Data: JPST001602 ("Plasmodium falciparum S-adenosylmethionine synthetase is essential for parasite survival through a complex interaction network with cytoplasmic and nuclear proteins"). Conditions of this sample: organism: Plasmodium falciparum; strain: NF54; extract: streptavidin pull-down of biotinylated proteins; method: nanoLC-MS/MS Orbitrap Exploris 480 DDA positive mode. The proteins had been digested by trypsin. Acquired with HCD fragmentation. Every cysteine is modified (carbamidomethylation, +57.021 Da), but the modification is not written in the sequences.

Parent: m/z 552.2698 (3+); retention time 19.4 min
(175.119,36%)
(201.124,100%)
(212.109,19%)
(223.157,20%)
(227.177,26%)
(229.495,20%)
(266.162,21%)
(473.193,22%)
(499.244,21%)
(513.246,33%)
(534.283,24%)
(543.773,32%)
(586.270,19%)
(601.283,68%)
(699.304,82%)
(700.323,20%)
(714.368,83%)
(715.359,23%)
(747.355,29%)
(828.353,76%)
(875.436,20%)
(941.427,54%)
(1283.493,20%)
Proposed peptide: KDDELIIEGEHNDK (high, 90%)
Modified residues: none; Molecular formula: C69H111N19O28; Calculated monoisotopic mass: 1653.7846 Da; Mass error: +1.8 ppm; Order not shown by the fragments: K1-L5, G9-E10, H11-K14
Peak assignments: 227.177 int. LI, 513.246 y4, 601.283 b5, 699.304 y6, 714.368 b6, 828.353 y7, 941.427 y8